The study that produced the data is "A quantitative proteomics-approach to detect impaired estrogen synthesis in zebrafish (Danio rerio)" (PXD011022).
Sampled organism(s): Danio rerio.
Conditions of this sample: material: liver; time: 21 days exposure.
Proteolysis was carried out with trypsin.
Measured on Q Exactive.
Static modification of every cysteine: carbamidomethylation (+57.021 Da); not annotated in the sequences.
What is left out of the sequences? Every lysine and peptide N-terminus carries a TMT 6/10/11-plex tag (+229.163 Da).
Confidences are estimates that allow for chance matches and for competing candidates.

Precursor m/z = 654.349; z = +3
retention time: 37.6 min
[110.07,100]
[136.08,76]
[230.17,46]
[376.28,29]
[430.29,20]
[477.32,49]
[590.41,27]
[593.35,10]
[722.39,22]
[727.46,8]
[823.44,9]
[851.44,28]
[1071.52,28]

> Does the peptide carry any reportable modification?
No modifications to list.

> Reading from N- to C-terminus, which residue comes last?
K = lysine.

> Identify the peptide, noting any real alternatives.
SIYEEYGYHITK
Est. probability: 99%
Next best: none in contention

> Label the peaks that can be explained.
y(1) (376.28) | y(2) (477.32) | y(3) (590.41) | y(4) (727.46) | b(2) (430.29) | b(3) (593.35) | b(4) (722.39) | b(5) (851.44) | b(7) (1071.52) | a(5) (823.44) | H immonium (110.07) | Y immonium (136.08) | intact tag (230.17)

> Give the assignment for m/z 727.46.
m/z 727.46 is y(4): the last 4 residues (HITK), charge 1+.

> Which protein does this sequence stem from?
Phosphoglucomutase-2 (pgm2, Q6NYE3), residues 466 to 477.

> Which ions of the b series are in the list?
b2, b3, b4, b5 and b7.

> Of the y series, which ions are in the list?
y1, y2, y3 and y4.